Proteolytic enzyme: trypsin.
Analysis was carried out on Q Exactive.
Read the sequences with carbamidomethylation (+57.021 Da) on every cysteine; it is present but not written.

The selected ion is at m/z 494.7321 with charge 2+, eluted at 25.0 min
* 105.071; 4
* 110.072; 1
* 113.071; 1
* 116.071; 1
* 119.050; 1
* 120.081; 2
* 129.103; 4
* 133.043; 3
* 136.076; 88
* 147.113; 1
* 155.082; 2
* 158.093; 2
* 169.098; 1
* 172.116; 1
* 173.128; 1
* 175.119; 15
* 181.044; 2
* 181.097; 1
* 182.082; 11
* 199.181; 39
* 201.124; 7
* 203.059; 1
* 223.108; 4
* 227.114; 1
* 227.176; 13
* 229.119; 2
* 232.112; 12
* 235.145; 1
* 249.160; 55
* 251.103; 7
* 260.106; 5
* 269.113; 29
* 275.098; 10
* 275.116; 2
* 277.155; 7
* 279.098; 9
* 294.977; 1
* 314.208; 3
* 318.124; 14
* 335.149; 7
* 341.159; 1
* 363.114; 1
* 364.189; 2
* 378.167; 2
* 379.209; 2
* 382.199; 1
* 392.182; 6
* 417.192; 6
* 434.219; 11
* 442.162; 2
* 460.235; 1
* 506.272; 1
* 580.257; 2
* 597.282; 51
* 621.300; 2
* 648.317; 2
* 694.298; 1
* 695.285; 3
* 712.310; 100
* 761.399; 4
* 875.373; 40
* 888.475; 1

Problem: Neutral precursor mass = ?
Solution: From (m/z − 1.00728) × 2 we get 987.450 Da.

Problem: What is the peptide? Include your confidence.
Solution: LYDYVCR
Probability correct: 99%

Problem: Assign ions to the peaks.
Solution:
imm(C(cam)): 133.04
imm(Y): 136.08
y1-NH3: 158.09
y1: 175.12
internal-VC-CO: 232.11
a2: 249.16
internal-YD-CO: 251.10
internal-VC: 260.11
b2: 277.16
internal-YD: 279.10
y2-NH3: 318.12
y2: 335.15
a3: 364.19
internal-DYV: 378.17
b3: 392.18
y3-NH3: 417.19
y3: 434.22
internal-YDY: 442.16
y4-NH3: 580.26
y4: 597.28
y5-H2O: 694.30
y5-NH3: 695.29
y5: 712.31
y6: 875.37

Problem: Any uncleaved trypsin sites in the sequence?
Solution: None were missed.

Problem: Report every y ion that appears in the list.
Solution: y1, y2, y3, y4, y5 and y6.

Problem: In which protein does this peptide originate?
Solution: Synemin (SYNM, O15061), residues 22 to 28.